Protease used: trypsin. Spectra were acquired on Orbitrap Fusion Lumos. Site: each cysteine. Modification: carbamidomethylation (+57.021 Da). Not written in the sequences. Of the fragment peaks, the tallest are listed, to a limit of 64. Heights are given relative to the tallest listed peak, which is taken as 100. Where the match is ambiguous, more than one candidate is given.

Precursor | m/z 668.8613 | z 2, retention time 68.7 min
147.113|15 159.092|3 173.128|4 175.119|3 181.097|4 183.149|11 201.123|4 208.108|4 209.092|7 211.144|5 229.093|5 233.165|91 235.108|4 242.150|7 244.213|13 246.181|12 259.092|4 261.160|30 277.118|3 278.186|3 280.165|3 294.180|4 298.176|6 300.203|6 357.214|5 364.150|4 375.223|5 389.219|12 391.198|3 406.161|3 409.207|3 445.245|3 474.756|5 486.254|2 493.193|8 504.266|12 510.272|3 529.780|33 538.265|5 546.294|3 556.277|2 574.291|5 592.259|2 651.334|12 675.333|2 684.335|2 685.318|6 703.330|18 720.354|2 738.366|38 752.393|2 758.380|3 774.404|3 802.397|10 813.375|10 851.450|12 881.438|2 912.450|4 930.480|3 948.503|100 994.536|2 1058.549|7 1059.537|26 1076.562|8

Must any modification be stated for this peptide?
No reportable modification.

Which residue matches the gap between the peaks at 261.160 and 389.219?
The distance between the peaks is 128.059, which fits the residue mass of glutamine (Q), 128.059.

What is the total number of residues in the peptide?
The peptide has 11 residues.

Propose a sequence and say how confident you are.
FIQPISFEEVK
Match confidence: 99%

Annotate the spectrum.
y1	147.113
IS-CO internal	173.128
PI-CO internal	183.149
IS internal	201.123
PI internal	211.144
a2	233.165
SF internal	235.108
IQ internal	242.150
y2	246.181
EE internal	259.092
b2	261.160
FE internal	277.118
PIS-H2O internal	280.165
PIS internal	298.176
y3-H2O	357.214
SFE internal	364.150
y3	375.223
b3	389.219
FEE internal	406.161
PISF internal	445.245
y8(2+)	474.756
y4-H2O	486.254
SFEE internal	493.193
y4	504.266
y9-H2O(2+)	529.780
PISFE internal	574.291
y5	651.334
PISFEE internal	703.330
y6-H2O	720.354
y6	738.366
y7	851.450
y8	948.503
y9-H2O	1058.549
y9-NH3	1059.537
y9	1076.562

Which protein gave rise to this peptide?
Haloacid dehalogenase-like hydrolase (EHI_151930, C4LSN2), residues 161 to 171.

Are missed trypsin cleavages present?
None present.

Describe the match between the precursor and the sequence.
Using the theoretical m/z of 668.8610, one obtains an error of +0.4 ppm.